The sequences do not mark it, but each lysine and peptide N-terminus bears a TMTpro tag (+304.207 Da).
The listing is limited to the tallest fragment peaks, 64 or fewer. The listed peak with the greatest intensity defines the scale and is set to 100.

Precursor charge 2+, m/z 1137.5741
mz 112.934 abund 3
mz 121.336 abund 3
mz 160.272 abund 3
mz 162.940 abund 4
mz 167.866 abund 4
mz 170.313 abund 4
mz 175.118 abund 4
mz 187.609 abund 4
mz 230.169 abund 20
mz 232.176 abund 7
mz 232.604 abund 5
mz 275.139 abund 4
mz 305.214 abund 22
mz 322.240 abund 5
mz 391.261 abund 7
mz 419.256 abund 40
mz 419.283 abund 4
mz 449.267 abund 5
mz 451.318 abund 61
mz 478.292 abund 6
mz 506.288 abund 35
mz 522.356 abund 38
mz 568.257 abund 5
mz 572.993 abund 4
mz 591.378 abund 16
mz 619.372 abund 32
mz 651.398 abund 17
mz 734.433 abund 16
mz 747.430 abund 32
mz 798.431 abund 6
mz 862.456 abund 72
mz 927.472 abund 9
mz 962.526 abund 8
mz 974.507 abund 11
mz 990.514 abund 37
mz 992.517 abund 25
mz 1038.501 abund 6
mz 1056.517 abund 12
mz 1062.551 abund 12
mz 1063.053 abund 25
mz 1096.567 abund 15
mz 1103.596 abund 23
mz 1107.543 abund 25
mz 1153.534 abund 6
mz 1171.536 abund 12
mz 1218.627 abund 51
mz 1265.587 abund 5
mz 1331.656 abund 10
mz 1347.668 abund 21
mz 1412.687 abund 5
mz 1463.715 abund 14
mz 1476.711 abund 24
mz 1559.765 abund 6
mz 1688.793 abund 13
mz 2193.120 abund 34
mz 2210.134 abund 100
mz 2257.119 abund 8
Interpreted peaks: 305.21 [tag ion] | 391.26 [a1] | 419.26 [b1] | 451.32 [y1] | 478.29 [a2] | 506.29 [b2] | 522.36 [y2] | 591.38 [a3] | 619.37 [b3] | 651.40 [y3] | 734.43 [y4-CH4SO] | 747.43 [b4] | 798.43 [y4] | 862.46 [b5] | 927.47 [y5] | 990.51 [b6] | 992.52 [y6-CH4SO] | 1038.50 [y6-H2O] | 1056.52 [y6] | 1103.60 [b7] | 1107.54 [y7-CH4SO] | 1153.53 [y7-H2O] | 1171.54 [y7] | 1218.63 [b8] | 1347.67 [b9] | 1412.69 [y9] | 1463.72 [y10-CH4SO] | 1476.71 [b10] | 1688.79 [b12-CH4SO]
Best candidate: NSLQDQLDEEM(+15.99)EAK
Estimated probability: 99%
Elemental formula: C82[13C]14H158N20[15N]4O36S
Calculated mass: 2273.1342 Da
Precursor mass error: -0.3 ppm
Matched intensity: 68%
Cleavages seen: 13 of 13
Protein: Myosin-11 (Myh11, O08638)
Residues: 1346-1359

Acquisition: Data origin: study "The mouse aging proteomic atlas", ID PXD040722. Source organism: Mus musculus. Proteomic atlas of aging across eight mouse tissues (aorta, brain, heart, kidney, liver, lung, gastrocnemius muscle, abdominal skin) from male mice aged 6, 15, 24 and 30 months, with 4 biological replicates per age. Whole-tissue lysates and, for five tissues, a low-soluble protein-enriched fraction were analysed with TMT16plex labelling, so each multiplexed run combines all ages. Enzyme used for proteolysis: trypsin. Which instrument? Orbitrap Fusion Lumos.